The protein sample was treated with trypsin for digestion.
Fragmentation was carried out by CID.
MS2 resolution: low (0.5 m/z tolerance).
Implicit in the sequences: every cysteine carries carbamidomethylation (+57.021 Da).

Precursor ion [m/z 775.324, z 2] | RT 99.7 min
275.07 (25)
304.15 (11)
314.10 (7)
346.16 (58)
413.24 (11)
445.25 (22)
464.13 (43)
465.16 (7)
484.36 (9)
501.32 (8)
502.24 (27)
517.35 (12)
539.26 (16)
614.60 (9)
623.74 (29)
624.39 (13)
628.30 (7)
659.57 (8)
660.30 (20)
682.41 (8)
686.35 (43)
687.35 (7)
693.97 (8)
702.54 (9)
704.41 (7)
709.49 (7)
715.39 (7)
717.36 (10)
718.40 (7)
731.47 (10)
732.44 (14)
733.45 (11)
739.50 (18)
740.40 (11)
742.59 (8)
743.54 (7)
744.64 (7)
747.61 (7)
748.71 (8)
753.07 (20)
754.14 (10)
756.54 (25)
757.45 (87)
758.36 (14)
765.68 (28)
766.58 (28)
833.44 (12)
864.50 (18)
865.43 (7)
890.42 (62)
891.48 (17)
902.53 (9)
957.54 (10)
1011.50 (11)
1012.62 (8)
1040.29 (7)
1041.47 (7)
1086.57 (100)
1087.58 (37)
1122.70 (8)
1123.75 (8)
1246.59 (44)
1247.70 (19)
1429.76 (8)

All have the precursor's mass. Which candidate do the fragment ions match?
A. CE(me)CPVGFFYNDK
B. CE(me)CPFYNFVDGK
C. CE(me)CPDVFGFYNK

The answer is CE(me)CPVGFFYNDK, option A. Matched b and y ions by option: 14 for A, 5 for B and 6 for C.

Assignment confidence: 90%
Explained peaks:
b2: 304.15
b3: 464.13
b3 M+1: 465.16
y4: 539.26
y10++: 623.74
b5: 660.30
y5: 686.35
y5 M+1: 687.35
b6: 717.36
prec-H2O++: 766.58
y6: 833.44
b7: 864.50
b7 M+1: 865.43
y7: 890.42
y7 M+1: 891.48
b8: 1011.50
b8 M+1: 1012.62
y9: 1086.57
y9 M+1: 1087.58
y10: 1246.59
y10 M+1: 1247.70